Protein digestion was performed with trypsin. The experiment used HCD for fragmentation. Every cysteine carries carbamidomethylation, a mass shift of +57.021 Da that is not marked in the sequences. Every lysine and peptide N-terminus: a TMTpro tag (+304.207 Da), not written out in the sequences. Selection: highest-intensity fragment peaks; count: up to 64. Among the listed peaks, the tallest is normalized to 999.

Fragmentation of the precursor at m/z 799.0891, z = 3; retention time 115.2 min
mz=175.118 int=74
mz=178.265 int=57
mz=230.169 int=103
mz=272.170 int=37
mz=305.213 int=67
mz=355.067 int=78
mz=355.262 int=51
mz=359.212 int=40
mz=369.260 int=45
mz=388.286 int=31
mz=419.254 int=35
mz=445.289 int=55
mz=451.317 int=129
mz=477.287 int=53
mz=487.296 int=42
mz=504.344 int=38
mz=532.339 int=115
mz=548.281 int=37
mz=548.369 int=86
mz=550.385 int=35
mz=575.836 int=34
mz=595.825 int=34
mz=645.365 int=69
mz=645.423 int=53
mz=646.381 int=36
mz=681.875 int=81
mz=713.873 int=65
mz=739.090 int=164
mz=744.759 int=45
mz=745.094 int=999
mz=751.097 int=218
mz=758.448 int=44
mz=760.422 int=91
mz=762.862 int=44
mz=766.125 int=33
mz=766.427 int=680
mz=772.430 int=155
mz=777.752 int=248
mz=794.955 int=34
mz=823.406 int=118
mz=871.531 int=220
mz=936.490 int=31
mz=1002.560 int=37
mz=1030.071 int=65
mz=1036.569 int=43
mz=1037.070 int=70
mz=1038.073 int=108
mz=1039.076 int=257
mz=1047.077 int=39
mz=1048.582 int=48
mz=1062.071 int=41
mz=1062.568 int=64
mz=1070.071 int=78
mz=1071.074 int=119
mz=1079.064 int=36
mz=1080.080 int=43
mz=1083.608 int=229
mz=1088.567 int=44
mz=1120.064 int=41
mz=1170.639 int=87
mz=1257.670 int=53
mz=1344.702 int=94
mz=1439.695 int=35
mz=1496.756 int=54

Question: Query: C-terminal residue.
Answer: Residue: arginine (R).

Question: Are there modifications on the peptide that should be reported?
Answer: Yes, oxidation on M2 and phosphorylation on S3.

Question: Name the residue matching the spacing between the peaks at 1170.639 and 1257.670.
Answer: gap=87.031; residue=serine (S); residue mass=87.032

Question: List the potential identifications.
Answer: KM(ox)S(ph)SSSPDLLSAALGAR
Confidence: confident

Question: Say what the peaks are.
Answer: 175.118 [y1], 305.213 [intact tag], 369.260 [b1++], 477.287 [b3-H3PO4++], 487.296 [y5], 645.365 [y7], 713.873 [b8-H3PO4++], 758.448 [y8], 762.862 [b8++], 766.427 [precursor-H3PO4+++], 777.752 [precursor-CH4SO+++], 871.531 [y9], 1062.071 [b16-H3PO4++], 1062.568 [b16-H3PO4++ isotope], 1083.608 [y11], 1170.639 [y12], 1257.670 [y13], 1344.702 [y14]

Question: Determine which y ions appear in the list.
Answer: y1, y5, y7, y8, y9, y11, y12, y13 and y14.

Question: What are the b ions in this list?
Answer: b1 and b8.

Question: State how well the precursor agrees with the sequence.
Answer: Calc. m/z 799.0898, error -0.8 ppm.

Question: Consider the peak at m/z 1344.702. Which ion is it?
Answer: At m/z 1344.702: y14, corresponding to the last 14 residues (SSSPDLLSAALGAR), charge 1+.